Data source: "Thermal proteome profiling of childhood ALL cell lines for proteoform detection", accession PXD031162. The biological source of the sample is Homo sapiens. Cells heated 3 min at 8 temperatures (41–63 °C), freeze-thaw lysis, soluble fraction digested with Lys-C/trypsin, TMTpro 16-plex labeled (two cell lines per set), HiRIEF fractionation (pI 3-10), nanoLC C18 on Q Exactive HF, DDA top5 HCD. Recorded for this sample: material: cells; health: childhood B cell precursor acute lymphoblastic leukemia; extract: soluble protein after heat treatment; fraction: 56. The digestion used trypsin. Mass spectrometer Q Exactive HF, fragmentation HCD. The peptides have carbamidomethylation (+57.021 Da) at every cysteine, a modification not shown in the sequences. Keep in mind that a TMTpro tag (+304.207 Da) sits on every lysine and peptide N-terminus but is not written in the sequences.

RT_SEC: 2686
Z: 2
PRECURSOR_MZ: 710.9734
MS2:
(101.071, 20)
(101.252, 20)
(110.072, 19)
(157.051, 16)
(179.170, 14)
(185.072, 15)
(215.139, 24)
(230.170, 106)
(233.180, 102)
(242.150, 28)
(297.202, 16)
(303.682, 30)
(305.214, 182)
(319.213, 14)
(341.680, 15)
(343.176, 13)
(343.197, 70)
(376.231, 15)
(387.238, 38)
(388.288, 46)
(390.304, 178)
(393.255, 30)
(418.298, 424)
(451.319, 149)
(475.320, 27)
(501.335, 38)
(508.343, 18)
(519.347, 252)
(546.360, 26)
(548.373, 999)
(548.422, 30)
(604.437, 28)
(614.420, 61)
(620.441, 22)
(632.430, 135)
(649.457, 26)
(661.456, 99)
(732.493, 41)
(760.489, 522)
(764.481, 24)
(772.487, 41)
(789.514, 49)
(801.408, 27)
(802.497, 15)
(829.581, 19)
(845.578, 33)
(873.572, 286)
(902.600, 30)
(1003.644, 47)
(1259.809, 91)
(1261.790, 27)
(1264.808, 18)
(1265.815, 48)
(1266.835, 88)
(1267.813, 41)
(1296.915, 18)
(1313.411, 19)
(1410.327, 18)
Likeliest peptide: ITIQIPK (good, 90%); LTIQLPK (speculative, 10%)
Modifications: only the fixed ones
Formula: C54[13C]14H119N11[15N]4O16
Mass error: +0.9 ppm
Matched intensity: 77%
Bond coverage: 6 of 6
Measured neutral mass: 1419.932 Da
Residues the ladder does not order: none
Annotated peaks, taking the likeliest candidate: 101.071 -> imm Q; 215.139 -> int TI; 242.150 -> int IQ; 305.214 -> intact tag; 343.197 -> int TIQ; 390.304 -> a1+; 418.298 -> b1+; 451.319 -> y1+; 501.335 -> b2-H2O+; 519.347 -> b2+; 548.373 -> y2+; 604.437 -> a3+; 614.420 -> b3-H2O+; 632.430 -> b3+; 661.456 -> y3+; 732.493 -> a4+; 760.489 -> b4+; 772.487 -> y4-NH3+; 789.514 -> y4+; 845.578 -> a5+; 873.572 -> b5+; 902.600 -> y5+; 1003.644 -> y6+